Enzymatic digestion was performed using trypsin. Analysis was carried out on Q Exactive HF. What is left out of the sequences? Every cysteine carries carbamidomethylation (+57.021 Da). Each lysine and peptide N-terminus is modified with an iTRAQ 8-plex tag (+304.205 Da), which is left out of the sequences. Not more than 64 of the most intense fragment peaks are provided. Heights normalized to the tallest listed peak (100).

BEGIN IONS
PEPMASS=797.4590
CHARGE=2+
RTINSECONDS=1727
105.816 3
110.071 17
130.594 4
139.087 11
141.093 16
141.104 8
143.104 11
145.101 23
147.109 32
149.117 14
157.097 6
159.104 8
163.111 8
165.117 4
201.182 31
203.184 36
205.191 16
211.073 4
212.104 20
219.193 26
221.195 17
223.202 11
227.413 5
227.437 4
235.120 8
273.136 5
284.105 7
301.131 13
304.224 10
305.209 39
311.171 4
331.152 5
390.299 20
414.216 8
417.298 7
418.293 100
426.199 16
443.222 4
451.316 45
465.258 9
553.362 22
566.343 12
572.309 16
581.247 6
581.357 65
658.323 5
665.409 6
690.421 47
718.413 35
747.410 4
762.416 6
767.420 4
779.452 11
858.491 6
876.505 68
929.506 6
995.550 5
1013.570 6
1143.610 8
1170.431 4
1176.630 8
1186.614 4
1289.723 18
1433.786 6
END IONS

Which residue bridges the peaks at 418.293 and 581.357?
Gap of 163.064 observed, consistent with residue mass 163.063 for tyrosine (Y).

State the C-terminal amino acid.
That is lysine (K).

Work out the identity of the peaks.
451.316 y1, 566.343 y2, 665.409 y3, 779.452 y4, 876.505 y5, 1013.570 y6, 1176.630 y7, 418.293 b1, 581.357 b2, 718.413 b3, 929.506 b5, 465.258 b5(2+), 1143.610 b7, 572.309 b7(2+), 762.416 y4-NH3, 858.491 y5-H2O, 995.550 y6-H2O, 390.299 a1, 553.362 a2, 690.421 a3, 212.104 internal-PN, 235.120 internal-HP, 311.171 internal-PNV, 426.199 internal-PNVD, 110.071 imm(H), 305.209 intact tag

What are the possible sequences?
- IYHPNVDK, firm, 99%

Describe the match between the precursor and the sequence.
That is an error of -6.4 ppm, since the calculated m/z is 797.4641.

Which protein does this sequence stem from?
UBC core domain-containing protein (A0A452G427), residues 78 to 85; the same sequence is also encoded elsewhere (other genes: 3).

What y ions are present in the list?
y1, y2, y3, y4, y5, y6 and y7.

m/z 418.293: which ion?
m/z 418.293, ion b1, the first residue (I), charge 1+.